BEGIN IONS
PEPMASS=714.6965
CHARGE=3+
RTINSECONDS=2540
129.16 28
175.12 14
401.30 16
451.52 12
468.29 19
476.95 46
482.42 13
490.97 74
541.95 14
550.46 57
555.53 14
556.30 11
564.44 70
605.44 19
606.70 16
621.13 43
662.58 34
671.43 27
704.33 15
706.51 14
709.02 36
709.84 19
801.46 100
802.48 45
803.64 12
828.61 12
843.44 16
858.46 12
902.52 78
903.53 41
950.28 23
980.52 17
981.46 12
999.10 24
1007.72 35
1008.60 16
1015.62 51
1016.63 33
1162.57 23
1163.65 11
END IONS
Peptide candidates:
#1 KDGWNQNHFITPVSTLER: 99%
Modified residues: none
Chemical formula: C95H144N28O29
Calculated mass: 2141.0654 Da
Error: +1.1 ppm
Cleavages seen: 11 of 17
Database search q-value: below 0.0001
Neutral mass: 2141.068 Da
Peak assignments:
ion	m/z
y7	801.46
y8	902.52
b8++	490.97
b9++	564.44
y9	1015.62
y7 M+1	802.48
b10++	621.13
y8 M+1	903.53
p-H2O+++	709.02
y17++	1007.72
b11-H2O++	662.58
y9 M+1	1016.63
b11++	671.43
y10	1162.57
y16++	950.28
y5	605.44
b8	980.52
b7	843.44
y7++	401.30
y6	704.33
b9-H2O++	555.53
y1	175.12
b8 M+1	981.46
y14++	828.61
y10 M+1	1163.65

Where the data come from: The biological material was derived from Mus musculus. Sample conditions: strain: TX1072 female embryonic stem cell line or derived clone; material: embryonic stem cell nuclear extract; extract: anti-FLAG immunoprecipitation, on-bead digest. Proteins were digested with trypsin. Spectra were acquired by HCD fragmentation; the instrument was Orbitrap Fusion. MS2 resolution: low (0.5 m/z tolerance).